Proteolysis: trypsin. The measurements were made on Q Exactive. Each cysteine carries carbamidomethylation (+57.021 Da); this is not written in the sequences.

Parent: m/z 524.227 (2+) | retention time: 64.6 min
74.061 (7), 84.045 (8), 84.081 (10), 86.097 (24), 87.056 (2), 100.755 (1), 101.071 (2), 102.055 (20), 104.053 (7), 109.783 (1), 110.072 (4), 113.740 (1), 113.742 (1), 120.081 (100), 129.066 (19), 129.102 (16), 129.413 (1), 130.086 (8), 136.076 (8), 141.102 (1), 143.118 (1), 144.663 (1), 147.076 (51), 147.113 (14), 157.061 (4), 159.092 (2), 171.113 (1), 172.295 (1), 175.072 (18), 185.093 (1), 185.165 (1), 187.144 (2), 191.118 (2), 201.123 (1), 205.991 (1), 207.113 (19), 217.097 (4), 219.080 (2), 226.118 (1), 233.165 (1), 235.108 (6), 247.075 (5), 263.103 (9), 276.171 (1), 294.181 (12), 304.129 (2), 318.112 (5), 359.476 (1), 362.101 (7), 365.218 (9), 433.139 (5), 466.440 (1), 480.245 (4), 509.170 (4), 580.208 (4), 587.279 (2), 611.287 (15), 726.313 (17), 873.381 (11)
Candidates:
  SSFDMDAFK - very high, 99%
Formula: C46H66N10O16S
Theoretical neutral mass: 1046.4379 Da
Intensity explained: 74%
Observed mass: 1046.439 Da
Residues whose order the peaks leave open: none
What each peak is:
mz,ion
147.113,y1
294.181,y2
365.218,y3
480.245,y4
611.287,y5
726.313,y6
873.381,y7
175.072,b2
129.102,y1-H2O
130.086,y1-NH3
276.171,y2-H2O
157.061,b2-H2O
304.129,b3-H2O
147.076,a2
207.113,int(SF-CO)
217.097,int(SF-H2O)
219.080,int(DM-CO)
235.108,int(SF)
247.075,int(DM)
263.103,int(FD)
318.112,int(MDA)
362.101,int(DMD)
433.139,int(DMDA)
509.170,int(FDMD)
84.081,immonium K-NH3
104.053,immonium M
120.081,immonium F